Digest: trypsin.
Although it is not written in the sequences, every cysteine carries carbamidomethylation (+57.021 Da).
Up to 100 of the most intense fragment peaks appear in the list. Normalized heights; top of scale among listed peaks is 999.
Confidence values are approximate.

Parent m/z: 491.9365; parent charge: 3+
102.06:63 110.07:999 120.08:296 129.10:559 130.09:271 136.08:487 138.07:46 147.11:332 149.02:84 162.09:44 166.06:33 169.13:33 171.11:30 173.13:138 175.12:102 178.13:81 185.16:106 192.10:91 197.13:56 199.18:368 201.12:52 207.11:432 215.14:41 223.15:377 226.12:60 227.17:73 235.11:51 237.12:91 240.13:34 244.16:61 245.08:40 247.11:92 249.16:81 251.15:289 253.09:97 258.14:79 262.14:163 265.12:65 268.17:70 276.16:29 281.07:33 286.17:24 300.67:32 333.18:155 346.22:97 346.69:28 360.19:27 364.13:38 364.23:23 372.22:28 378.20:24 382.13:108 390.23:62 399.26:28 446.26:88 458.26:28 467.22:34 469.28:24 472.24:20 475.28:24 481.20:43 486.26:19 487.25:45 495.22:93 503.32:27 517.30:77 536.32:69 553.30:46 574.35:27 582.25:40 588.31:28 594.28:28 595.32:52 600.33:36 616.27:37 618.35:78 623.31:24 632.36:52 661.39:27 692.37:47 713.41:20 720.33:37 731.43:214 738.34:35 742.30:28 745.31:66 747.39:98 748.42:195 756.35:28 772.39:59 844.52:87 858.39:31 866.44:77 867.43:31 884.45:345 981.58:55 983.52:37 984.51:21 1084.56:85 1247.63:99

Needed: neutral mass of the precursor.
By the relation M = (m/z − 1.00728) × 3, M is 1472.788 Da.

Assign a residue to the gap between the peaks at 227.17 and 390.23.
Between the peaks lies a gap of 163.06, matching tyrosine (Y), for which the residue mass is 163.06.

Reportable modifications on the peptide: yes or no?
Modifications to report: none.

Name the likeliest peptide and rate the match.
IIYTVHDEIKDK
Posterior probability: 0.99

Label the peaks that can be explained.
y1 = 147.11, y2 = 262.14, y4 = 503.32, y5 = 632.36, y6 = 747.39, y7 = 884.45, y8 = 983.52, y10 = 1247.63, b2 = 227.17, b3 = 390.23, b9 = 1084.56, y1-H2O = 129.10, y1-NH3 = 130.09, y7-H2O = 866.44, y7-NH3 = 867.43, b3-H2O = 372.22, a2 = 199.18, precursor-NH3^3 = 486.26, internal IYT-H2O = 360.19, internal HDE-H2O = 364.13, internal IYT = 378.20, internal HDE = 382.13, internal VHDE = 481.20, internal HDEI = 495.22, E immonium = 102.06, H immonium = 110.07, Y immonium = 136.08
Likely co-fragmented peptide: HLLTALGEK/2 at m/z 491.29, with b2 = 251.15, y2 = 276.16, y3 = 333.18, b3 = 364.23, y4 = 446.26, y5 = 517.30, b5 = 536.32, y6 = 618.35, y7 = 731.43, y8 = 844.52